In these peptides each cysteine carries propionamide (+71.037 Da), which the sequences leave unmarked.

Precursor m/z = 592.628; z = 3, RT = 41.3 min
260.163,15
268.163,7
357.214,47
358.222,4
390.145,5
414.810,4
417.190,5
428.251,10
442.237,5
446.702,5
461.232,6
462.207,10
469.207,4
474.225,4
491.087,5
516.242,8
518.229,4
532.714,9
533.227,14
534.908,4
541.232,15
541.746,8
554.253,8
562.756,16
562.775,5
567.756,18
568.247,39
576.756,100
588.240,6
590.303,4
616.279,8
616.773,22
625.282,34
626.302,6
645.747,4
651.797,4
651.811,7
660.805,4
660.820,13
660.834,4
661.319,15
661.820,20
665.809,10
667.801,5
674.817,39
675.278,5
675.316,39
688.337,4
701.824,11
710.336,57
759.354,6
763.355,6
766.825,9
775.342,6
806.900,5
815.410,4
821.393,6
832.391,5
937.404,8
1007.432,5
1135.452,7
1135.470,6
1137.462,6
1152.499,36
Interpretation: QNVHFHCSGAPVAPLQ - very high, 99%
PTMs: only the fixed ones | Monoisotopic mass: 1774.8573 Da | Intensity explained: 70% | Protein match: Calcium/calmodulin-dependent protein kinase type II subunit beta (CAMK2B, Q13554) | Residues: 651-666 | Organism: Homo sapiens | Observed mass: 1774.862 Da | Peptide ends: one end was not made by the enzyme
Fragment matches:
260.163,y2
357.214,y3
390.145,int CSGA
428.251,y4
461.232,b4-H2O
462.207,b4-NH3
469.207,b7²⁺
532.714,b9-NH3²⁺
541.232,b9²⁺
567.756,b10-H2O²⁺
568.247,b10-NH3²⁺
576.756,b10²⁺
616.279,b11-H2O²⁺
616.773,b11-NH3²⁺
625.282,b11²⁺
626.302,b5
665.809,b12-H2O²⁺
674.817,b12²⁺
675.316,b12²⁺ iso1
701.824,b13-NH3²⁺
710.336,b13²⁺
763.355,b6
806.900,b15-NH3²⁺
815.410,b15²⁺
937.404,b7
1007.432,b8-NH3
1135.470,b10-NH3
1152.499,b10

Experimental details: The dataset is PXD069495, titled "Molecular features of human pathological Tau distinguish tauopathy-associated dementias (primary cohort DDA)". Sample: Homo sapiens. Sample conditions: material: cerebral cortex; clinical group: chronic traumatic encephalopathy; extract: sarkosyl-insoluble fraction. Peptides were generated by digestion with trypsin. Measurements were performed with timsTOF Pro as the instrument.